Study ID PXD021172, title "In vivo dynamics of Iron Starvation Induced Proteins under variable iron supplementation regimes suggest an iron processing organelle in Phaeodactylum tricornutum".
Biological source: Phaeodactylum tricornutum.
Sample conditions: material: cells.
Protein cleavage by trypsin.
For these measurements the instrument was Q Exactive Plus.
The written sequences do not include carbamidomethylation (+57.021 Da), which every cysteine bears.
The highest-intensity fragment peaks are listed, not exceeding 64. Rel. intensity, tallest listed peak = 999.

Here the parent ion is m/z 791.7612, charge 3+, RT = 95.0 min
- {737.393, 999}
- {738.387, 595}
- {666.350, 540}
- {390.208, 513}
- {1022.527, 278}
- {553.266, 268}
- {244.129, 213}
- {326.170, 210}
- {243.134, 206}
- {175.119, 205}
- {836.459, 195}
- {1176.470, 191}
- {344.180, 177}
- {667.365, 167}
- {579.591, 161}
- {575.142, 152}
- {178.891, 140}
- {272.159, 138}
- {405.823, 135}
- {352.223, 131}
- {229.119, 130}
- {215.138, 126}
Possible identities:
  LETLPNVALDTALDAVALYSQR (0.90)
Modified residues: none
Calculated monoisotopic mass: 2372.2587 Da
Precursor error: +1.3 ppm
Explained intensity: 66%
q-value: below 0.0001
Source protein: Uncharacterized protein (PTTT1_LOCUS16050, A0A8J9TJ00)
Taxon: Phaeodactylum tricornutum
Stretches of unproven order: L1-E2, L4-L13, D14-A15, S20-Q21
Annotation:
- {737.393, 999} (y6)
- {738.387, 595} (?)
- {666.350, 540} (y5)
- {390.208, 513} (y3)
- {1022.527, 278} (y9)
- {553.266, 268} (y4)
- {244.129, 213} (?)
- {326.170, 210} (b3-H2O)
- {243.134, 206} (b2)
- {175.119, 205} (y1)
- {836.459, 195} (y7)
- {1176.470, 191} (?)
- {344.180, 177} (b3)
- {667.365, 167} (?)
- {579.591, 161} (?)
- {575.142, 152} (?)
- {178.891, 140} (?)
- {272.159, 138} (?)
- {405.823, 135} (?)
- {352.223, 131} (?)
- {229.119, 130} (internal LD)
- {215.138, 126} (a2)